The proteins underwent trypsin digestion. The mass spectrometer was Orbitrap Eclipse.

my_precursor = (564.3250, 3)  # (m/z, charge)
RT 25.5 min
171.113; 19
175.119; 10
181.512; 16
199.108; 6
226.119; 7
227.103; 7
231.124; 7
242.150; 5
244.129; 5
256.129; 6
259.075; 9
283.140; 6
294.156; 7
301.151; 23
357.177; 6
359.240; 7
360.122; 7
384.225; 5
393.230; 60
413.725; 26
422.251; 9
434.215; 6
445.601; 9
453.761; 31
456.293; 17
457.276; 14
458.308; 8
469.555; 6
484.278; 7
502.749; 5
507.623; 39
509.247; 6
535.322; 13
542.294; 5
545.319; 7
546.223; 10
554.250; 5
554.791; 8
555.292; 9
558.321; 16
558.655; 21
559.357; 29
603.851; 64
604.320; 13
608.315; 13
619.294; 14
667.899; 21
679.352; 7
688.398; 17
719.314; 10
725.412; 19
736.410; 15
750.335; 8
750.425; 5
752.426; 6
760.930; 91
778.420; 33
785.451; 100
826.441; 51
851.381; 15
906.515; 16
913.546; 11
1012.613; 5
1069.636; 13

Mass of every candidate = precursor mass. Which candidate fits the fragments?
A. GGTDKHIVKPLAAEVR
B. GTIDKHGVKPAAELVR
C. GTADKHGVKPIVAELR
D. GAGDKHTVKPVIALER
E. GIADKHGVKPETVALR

E, namely GIADKHGVKPETVALR. Matched b and y ion counts: 1 for A, 1 for B, 1 for C, 1 for D and 23 for E.

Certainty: 99%
Assigned peaks:
175.119	y1
359.240	y3
458.308	y4
559.357	y5
688.398	y6
785.451	y7
393.230	y7^2+
913.546	y8
457.276	y8^2+
1012.613	y9
1069.636	y10
535.322	y10^2+
603.851	y11^2+
667.899	y12^2+
725.412	y13^2+
760.930	y14^2+
507.623	y14^3+
545.319	y15^3+
171.113	b2
242.150	b3
357.177	b4
679.352	b7
778.420	b8
906.515	b9
453.761	b9^2+
384.225	y7-H2O^2+
604.320	b6-H2O
750.425	a8
558.321	precursor-H2O^3+
558.655	precursor-NH3^3+
199.108	int. PE-CO
227.103	int. PE
244.129	int. DK
294.156	int. HGV
422.251	int. KHGV